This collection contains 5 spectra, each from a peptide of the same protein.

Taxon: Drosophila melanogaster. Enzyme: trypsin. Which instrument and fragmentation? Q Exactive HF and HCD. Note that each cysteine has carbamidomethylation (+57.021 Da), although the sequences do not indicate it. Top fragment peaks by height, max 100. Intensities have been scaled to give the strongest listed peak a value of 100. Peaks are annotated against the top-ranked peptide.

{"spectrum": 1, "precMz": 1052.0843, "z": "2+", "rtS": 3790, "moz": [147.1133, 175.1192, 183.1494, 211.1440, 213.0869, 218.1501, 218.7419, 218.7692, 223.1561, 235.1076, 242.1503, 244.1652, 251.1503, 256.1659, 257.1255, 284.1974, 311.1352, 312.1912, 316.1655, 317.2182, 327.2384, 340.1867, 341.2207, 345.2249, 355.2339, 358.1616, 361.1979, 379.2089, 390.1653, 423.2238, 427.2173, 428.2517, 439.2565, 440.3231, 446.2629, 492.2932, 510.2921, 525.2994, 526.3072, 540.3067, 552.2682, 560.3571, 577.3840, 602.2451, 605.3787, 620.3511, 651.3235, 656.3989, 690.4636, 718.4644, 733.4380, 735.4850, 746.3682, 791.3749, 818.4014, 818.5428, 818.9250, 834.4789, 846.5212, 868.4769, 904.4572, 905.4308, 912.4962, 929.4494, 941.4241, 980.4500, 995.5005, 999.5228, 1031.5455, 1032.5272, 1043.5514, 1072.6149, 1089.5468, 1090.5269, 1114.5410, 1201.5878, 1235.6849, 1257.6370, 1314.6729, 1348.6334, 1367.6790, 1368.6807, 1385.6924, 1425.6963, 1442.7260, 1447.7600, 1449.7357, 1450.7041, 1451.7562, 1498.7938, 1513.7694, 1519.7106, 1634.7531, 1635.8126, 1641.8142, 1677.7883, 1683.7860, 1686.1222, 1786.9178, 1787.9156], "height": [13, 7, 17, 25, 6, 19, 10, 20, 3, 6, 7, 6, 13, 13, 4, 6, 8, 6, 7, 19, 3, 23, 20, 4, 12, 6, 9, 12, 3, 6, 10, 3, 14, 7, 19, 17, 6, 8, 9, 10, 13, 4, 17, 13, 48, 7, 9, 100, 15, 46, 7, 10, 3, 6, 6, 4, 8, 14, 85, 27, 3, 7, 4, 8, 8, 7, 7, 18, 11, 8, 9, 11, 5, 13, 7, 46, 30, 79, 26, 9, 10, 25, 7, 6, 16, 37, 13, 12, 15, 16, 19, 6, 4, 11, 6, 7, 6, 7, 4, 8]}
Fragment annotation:
ion	m/z
y1 +K	147.1133
y2 +A	218.1501
y3 +V	317.2182
y4 +E	446.2629
y6 +PI	656.3989
y8 +PD	868.4769
y9 +Y	1031.5455
y11 +PE	1257.6370
y12 +Q	1385.6924
y13 +L	1498.7938
b3 +LLG	284.1974
b4 +A	355.2339
b6 +LH	605.3787
b7 +L	718.4644
b8 +Q	846.5212
b10 +PE	1072.6149
b11 +Y	1235.6849
b13 +PD	1447.7600
y4-H2O	428.2517
y12-H2O	1367.6790
y12-NH3	1368.6807
a4	327.2384
a6	577.3840
a7	690.4636
internal PI-CO	183.1494
internal PI	211.1440
internal PD	213.0869
internal LH-CO	223.1561
internal LQ	242.1503
internal LH	251.1503
internal PIE	340.1867
internal HLQ	379.2089
internal PEY	390.1653
internal PDPI	423.2238
internal PIEV	439.2565
internal LHLQ	492.2932
internal PIEVA	510.2921
internal PDPIE	552.2682
internal PEYPD	602.2451
Call: LLGALHLQPEYPDPIEVAK
Conf.: 0.99
Probably mixed in: FSVQQAQISDSGTYFVVAR [z=2] - y1 175.1192, b2 235.1076, y3 345.2249, y8 912.4962, y9 999.5228, y11 1201.5878, y12 1314.6729, y13 1442.7260, y14 1513.7694

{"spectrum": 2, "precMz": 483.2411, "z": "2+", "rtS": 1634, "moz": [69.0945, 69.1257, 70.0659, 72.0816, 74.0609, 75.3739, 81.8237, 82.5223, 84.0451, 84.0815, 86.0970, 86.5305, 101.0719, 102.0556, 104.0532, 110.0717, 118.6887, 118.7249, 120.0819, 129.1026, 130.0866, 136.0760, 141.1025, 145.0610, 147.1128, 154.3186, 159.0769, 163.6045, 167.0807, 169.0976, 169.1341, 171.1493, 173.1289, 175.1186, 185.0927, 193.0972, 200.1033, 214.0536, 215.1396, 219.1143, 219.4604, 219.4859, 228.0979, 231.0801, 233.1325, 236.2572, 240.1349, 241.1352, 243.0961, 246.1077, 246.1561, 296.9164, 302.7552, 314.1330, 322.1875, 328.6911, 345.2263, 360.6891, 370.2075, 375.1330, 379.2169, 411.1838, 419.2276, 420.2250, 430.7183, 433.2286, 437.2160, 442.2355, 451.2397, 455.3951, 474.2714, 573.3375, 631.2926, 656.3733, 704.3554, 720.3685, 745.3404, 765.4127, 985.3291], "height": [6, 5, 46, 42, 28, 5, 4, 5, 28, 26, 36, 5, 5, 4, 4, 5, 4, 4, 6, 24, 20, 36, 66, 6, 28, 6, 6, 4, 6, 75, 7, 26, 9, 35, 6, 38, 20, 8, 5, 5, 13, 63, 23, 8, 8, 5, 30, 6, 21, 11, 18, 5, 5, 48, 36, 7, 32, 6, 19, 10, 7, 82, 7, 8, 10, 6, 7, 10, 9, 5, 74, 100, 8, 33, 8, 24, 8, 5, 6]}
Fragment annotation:
ion	m/z
y1 +R	175.1186
y2 +A	246.1561
y3 +V	345.2263
y4 +E	474.2714
y5 +V	573.3375
y6 +M(ox)	720.3685
y6(2+)	360.6891
b2 +SG	145.0610
b3 +T	246.1077
y6-CH4SO	656.3733
y6-CH4SO(2+)	328.6911
y8-H2O(2+)	430.7183
b3-H2O	228.0979
b4-H2O	375.1330
precursor-CH4SO(2+)	451.2397
Imm-V	72.0816
Imm-T	74.0609
Imm-E-H2O	84.0451
Imm-E	102.0556
Imm-M	104.0532
Call: SGTM(ox)VEVAR
Conf.: 0.99

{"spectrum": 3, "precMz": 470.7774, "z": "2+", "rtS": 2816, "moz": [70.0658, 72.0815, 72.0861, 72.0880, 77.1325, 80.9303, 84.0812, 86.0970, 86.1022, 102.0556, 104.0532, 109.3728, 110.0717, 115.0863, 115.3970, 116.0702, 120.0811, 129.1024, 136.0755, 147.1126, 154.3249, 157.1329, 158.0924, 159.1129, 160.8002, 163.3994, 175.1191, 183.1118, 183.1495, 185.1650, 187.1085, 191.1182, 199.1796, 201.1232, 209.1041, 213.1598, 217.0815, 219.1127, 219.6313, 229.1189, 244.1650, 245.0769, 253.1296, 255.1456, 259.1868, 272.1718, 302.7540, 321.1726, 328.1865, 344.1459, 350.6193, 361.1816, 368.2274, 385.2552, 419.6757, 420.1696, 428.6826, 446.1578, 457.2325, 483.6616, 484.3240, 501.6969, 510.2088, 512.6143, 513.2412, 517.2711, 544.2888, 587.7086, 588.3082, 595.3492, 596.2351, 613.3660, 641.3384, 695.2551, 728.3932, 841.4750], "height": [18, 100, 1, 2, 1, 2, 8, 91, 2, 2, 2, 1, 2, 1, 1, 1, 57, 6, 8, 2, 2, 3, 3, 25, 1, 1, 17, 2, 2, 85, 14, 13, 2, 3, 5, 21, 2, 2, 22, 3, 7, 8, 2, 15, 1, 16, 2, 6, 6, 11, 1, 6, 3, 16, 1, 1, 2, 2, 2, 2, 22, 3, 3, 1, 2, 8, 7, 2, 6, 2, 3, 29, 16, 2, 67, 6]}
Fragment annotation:
ion	m/z
y1 +R	175.1191
y2 +P	272.1718
y3 +L	385.2552
y4 +V	484.3240
y5 +E	613.3660
y6 +D	728.3932
y7 +L	841.4750
b2 +VL	213.1598
b3 +D	328.1865
b4 +E	457.2325
y1-NH3	158.0924
y2-NH3	255.1456
y3-NH3	368.2274
a2	185.1650
internal LD-CO	201.1232
internal DE-CO	217.0815
internal LD	229.1189
internal DE	245.0769
internal DEV	344.1459
Imm-P	70.0658
Imm-V	72.0815
Imm-L/I	86.0970
Imm-E	102.0556
Call: VLDEVLPR
Conf.: 0.99

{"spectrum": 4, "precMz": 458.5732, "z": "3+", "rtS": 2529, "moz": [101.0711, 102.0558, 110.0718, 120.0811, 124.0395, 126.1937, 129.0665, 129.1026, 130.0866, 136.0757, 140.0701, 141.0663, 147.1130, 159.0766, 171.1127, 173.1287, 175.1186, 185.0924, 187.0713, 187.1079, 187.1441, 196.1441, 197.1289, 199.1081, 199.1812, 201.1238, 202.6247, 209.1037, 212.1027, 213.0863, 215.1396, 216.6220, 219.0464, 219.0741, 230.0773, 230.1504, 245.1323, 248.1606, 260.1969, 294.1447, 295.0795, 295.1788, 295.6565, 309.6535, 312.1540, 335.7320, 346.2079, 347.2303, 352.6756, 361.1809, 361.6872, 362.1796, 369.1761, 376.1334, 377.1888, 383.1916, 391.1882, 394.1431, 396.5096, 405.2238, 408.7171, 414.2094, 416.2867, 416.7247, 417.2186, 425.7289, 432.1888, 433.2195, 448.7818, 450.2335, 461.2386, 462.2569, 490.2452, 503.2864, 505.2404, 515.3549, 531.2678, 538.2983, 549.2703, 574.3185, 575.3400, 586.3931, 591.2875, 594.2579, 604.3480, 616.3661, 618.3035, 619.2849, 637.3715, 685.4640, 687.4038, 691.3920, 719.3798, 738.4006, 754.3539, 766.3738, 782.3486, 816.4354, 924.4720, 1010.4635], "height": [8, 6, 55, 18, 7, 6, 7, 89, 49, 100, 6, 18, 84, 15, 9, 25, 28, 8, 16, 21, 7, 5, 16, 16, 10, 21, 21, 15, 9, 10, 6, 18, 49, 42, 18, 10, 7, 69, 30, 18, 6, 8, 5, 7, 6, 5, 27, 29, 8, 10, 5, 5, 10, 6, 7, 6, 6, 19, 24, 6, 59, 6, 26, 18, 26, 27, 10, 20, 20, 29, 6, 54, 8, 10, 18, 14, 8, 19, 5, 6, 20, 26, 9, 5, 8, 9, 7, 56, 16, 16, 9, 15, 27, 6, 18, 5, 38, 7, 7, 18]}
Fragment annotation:
ion	m/z
y1 +K	147.1130
y2 +T	248.1606
y3 +V	347.2303
y4 +D	462.2569
y5 +I	575.3400
y6 +Y	738.4006
y8 +GE	924.4720
y9(2+) +H	531.2678
y1-H2O	129.1026
y1-NH3	130.0866
y2-H2O	230.1504
b3-H2O	295.1788
b4-NH3	433.2195
b4-H2O(2+)	216.6220
b5-NH3	490.2452
b5-H2O(2+)	245.1323
b6-H2O	618.3035
b6-NH3	619.2849
b6-H2O(2+)	309.6535
b7-NH3	782.3486
b7-H2O(2+)	391.1882
b9-NH3	1010.4635
b9-H2O(2+)	505.2404
a1	101.0711
Imm-E	102.0558
Imm-H	110.0718
Imm-Y	136.0757
Call: QLAHGEYIDVTK
Conf.: 0.99

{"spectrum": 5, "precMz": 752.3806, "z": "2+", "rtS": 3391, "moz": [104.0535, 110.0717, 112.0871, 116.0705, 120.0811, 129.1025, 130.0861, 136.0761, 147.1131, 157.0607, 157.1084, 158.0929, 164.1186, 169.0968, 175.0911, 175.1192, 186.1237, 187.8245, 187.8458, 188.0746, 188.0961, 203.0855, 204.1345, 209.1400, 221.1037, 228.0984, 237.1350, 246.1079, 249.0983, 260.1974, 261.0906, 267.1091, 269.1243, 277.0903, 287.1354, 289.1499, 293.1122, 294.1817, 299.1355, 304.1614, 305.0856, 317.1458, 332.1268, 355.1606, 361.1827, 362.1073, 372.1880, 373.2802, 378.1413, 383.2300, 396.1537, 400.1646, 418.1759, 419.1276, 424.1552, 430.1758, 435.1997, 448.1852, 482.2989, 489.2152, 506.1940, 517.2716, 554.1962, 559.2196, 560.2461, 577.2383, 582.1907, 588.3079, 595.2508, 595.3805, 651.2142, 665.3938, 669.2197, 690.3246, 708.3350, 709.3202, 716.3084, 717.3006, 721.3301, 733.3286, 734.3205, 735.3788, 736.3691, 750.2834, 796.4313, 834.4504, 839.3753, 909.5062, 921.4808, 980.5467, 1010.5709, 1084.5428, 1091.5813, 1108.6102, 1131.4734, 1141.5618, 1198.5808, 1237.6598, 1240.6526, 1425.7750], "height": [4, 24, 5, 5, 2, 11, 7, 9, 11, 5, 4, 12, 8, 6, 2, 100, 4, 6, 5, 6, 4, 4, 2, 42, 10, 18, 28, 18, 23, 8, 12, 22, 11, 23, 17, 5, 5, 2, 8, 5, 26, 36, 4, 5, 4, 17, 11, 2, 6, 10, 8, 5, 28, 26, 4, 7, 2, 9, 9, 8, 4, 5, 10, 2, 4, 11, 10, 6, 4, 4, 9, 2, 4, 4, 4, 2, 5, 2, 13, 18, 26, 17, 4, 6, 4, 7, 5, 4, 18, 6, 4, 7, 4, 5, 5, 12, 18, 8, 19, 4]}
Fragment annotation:
ion	m/z
y1 +K	147.1131
y2 +L	260.1974
y3 +I	373.2802
y5 +YE	665.3938
y6 +M	796.4313
y7 +L	909.5062
y8 +A	980.5467
y9 +Q	1108.6102
y10 +E	1237.6598
b2 +EH	267.1091
b3 +E	396.1537
b5 +QA	595.2508
b6 +L	708.3350
b7 +M	839.3753
b9 +YE	1131.4734
y1-H2O	129.1025
y1-NH3	130.0861
y9-NH3	1091.5813
b2-H2O	249.0983
b3-H2O	378.1413
b4-H2O	506.1940
b5-H2O	577.2383
b6-H2O	690.3246
Imm-M	104.0535
Imm-H	110.0717
Imm-Y	136.0761
Call: EHEQALMYEILK
Conf.: 0.99

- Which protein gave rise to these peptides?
  GH08048p (Dmel\CG1774, Q9V9W4).

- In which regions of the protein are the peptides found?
  SGTMVEVAR (58-66), QLAHGEYIDVTK (211-222), EHEQALMYEILK (279-290), VLDEVLPR (424-431), LLGALHLQPEYPDPIEVAK (446-464).

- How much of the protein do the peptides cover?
  60 of 472 residues; coverage 13%.